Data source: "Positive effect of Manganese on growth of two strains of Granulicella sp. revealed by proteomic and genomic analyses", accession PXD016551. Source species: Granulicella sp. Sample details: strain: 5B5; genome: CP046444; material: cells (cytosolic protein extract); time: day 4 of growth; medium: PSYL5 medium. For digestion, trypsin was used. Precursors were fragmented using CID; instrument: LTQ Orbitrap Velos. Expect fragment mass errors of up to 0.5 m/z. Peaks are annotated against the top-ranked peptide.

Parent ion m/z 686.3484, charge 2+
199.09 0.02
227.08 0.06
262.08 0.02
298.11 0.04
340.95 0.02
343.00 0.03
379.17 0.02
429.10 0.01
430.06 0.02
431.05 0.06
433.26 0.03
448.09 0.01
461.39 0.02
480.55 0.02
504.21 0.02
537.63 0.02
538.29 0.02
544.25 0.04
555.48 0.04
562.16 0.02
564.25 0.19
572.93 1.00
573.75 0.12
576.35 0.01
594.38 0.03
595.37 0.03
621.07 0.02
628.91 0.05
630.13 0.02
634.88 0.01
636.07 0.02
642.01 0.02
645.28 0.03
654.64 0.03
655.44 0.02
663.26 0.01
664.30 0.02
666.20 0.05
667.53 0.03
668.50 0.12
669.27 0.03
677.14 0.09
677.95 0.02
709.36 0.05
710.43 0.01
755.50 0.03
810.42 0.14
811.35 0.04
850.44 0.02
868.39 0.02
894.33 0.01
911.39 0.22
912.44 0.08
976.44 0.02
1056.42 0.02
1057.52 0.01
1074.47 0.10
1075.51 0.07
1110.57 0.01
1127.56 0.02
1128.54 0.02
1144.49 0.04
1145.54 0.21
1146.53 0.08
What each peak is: a2 199.09, b2 227.08, b3 298.11, y3 379.17, a4 433.26, b5-H2O 544.25, y10-H2O(2+) 564.25, y10(2+) 572.93, y5 594.38, b6-H2O 645.28, p-H2O(2+) 677.14, y6 709.36, y6 M+1 710.43, y7 810.42, y7 M+1 811.35, y8 911.39, y8 M+1 912.44, y9-H2O 1056.42, y9 1074.47, y9 M+1 1075.51, y10-H2O 1127.56, y10 1145.54, y10 M+1 1146.53
Peptide: ILAYTTDNTGFR (firm)
Calculated mass: 1370.6830 Da | Error: -0.6 ppm | Matched intensity: 69% | Bond coverage: 7 of 11 | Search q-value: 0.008 | Peptide ends: one end was not made by the enzyme